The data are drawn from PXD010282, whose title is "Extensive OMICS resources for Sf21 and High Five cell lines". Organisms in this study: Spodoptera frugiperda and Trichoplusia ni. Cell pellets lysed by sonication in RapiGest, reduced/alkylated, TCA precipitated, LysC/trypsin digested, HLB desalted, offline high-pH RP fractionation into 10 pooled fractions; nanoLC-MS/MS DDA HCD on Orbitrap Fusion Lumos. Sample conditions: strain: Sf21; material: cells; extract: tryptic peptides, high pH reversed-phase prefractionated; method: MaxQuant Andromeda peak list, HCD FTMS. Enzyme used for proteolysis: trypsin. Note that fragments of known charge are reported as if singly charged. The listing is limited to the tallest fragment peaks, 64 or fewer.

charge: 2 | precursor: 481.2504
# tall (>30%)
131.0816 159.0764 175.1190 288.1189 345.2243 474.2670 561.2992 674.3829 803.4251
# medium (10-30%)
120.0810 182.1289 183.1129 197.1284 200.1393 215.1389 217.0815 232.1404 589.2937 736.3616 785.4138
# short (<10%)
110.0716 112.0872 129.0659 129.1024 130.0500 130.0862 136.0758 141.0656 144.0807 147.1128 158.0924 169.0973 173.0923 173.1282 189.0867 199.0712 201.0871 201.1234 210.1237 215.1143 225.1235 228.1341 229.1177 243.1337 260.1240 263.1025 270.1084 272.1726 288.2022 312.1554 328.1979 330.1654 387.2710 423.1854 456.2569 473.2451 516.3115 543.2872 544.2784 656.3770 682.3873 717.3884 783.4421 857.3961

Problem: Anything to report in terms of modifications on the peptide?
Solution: No, nothing to report.

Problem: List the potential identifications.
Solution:
1. SAELSELGR	almost certain

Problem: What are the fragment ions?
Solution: immonium R-NH3 = 112.0872, a2 = 131.0816, b2-H2O = 141.0656, y1-NH3 = 158.0924, b2 = 159.0764, internal AE-CO = 173.0923, internal LS-CO = 173.1282, y1 = 175.1190, internal LS-H2O = 183.1129, internal SE-CO = 189.0867, internal SE-H2O = 199.0712, internal AE = 201.0871, internal LS = 201.1234, y2-NH3 = 215.1143, internal EL-CO = 215.1389, internal SE = 217.0815, internal EL-H2O = 225.1235, y2 = 232.1404, internal EL = 243.1337, a3 = 260.1240, b3-H2O = 270.1084, b3 = 288.1189, internal ELS-H2O = 312.1554, y3-NH3 = 328.1979, internal ELS = 330.1654, y3 = 345.2243, y4-H2O = 456.2569, y4 = 474.2670, y5-H2O = 543.2872, y5 = 561.2992, y6-H2O = 656.3770, y6 = 674.3829, y7-H2O = 785.4138, y7 = 803.4251

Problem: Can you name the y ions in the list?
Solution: y1, y2, y3, y4, y5, y6 and y7.